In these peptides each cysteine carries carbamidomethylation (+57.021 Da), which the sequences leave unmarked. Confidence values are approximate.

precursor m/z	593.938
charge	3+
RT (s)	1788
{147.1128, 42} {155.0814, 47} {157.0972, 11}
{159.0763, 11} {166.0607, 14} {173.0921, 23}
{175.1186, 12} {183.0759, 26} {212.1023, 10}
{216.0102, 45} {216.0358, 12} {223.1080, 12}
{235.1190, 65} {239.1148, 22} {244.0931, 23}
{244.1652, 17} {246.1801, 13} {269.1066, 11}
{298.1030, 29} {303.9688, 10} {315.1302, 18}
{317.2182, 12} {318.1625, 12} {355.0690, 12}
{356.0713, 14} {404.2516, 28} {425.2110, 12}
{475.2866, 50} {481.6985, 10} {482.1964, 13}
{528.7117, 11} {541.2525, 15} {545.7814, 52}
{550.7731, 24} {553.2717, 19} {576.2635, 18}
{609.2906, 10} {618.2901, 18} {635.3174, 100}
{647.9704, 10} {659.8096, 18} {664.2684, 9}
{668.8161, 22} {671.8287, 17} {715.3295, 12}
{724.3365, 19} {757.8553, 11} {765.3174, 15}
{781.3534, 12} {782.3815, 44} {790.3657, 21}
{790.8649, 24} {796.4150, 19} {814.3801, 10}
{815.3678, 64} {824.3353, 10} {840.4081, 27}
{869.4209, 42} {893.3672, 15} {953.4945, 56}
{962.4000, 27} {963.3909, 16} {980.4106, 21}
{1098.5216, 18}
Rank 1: EADQTHTQSFCASAVK
Reliability: confident, 99%
Chemical formula: C73H114N22O28S; Theoretical neutral mass: 1778.7894 Da; Explained intensity: 51%; Bond coverage: 12 of 15; Taxon: Bos taurus; Neutral mass: 1778.792 Da; Order not fixed by the main ion series: E1-A2, D3-Q4, T7-Q8
Annotated peaks:
147.1128 y1
246.1801 y2
317.2182 y3
404.2516 y4
475.2866 y5
635.3174 y6
318.1625 y6 2+
782.3815 y7
869.4209 y8
1098.5216 y10
618.2901 y11 2+
668.8161 y12 2+
790.3657 y14 2+
541.2525 y10-NH3 2+
609.2906 y11-H2O 2+
659.8096 y12-H2O 2+
724.3365 y13-NH3 2+
781.3534 y14-H2O 2+
183.0759 b2-H2O
298.1030 b3-H2O
664.2684 b6-H2O
765.3174 b7-H2O
893.3672 b8-H2O
980.4106 b9-H2O
173.0921 a2
159.0763 int(AS)
239.1148 int(TH)
244.0931 int(DQ)
315.1302 int(ADQ)
482.1964 int(DQTH)
790.8649 y14 2+ 13C

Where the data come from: The sample derives from Bos taurus. Experimental condition: material: testes parenchyma. Proteolytic enzyme: trypsin. Setup: Q Exactive, HCD.